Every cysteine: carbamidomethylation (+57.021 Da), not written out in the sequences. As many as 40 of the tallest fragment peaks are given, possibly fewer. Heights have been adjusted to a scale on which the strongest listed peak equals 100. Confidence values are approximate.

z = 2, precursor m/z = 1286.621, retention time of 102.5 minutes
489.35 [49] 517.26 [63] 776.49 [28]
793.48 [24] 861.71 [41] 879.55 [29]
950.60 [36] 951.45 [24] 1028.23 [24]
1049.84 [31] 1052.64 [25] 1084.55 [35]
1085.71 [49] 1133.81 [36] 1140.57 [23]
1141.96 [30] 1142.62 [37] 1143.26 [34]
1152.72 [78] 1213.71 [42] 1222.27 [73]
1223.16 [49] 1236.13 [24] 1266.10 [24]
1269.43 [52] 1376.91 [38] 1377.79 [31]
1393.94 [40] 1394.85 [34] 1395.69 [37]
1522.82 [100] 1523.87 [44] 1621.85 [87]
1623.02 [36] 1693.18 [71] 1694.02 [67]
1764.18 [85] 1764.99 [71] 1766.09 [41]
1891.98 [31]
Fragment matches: 793.48 is y6, 1152.72 is y9 +TEE, 1266.10 is y10 +L, 1393.94 is y11 +Q, 1522.82 is y12 +E, 1621.85 is y13 +V, 1693.18 is y14 +A, 1764.18 is y15 +A, 1891.98 is y16 +K, 1028.23 is y17 2+ +Y, 1213.71 is b20 2+, 776.49 is y6-NH3, 1394.85 is y11 M+1, 1523.87 is y12 M+1, 1623.02 is y13 M+1, 1694.02 is y14 M+1, 1764.99 is y15 M+1
Best hit: (carb)-MDDIYKAAVEQLTEEQKNEFK, probability 80%

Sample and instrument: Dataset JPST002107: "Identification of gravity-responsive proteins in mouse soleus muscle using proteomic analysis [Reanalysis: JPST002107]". Organism: Mus musculus. The enzyme used for digestion was trypsin. Instrument = LTQ Orbitrap Elite; fragmentation = CID. The fragment scans are low resolution (about ±0.5 m/z).